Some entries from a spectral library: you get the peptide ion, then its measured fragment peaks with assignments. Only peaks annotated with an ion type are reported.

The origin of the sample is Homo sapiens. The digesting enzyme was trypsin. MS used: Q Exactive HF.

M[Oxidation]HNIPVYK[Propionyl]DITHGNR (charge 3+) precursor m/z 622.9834
• 1159.588 → 50 (y9);
• 996.523 → 49 (y8);
• 812.402 → 95 (y7);
• 697.377 → 62 (y6);
• 678.359 → 83 (y11++);
• 659.341 → 26 (internal PVYK[Propionyl]D);
• 584.290 → 100 (y5);
• 580.300 → 44 (y9++);
• 512.229 → 98 (b4);
• 484.237 → 46 (a4);
• 483.244 → 64 (y4);
• 463.218 → 28 (internal YK[Propionyl]D);
• 448.229 → 22 (b4-CH4SO);
• 399.145 → 53 (b3);
• 346.184 → 67 (y3);
• 335.147 → 26 (b3-CH4SO);
• 300.155 → 17 (internal K[Propionyl]D);
• 285.102 → 77 (b2);
• 242.125 → 19 (y4++);
• 221.105 → 68 (b2-CH4SO);
• 197.129 → 34 (internal PV);
• 175.119 → 51 (y1);
• 169.134 → 45 (internal PV-CO);
• 136.076 → 54 (immonium Y);
• 110.072 → 45 (immonium H)
Estimated probability: 0.90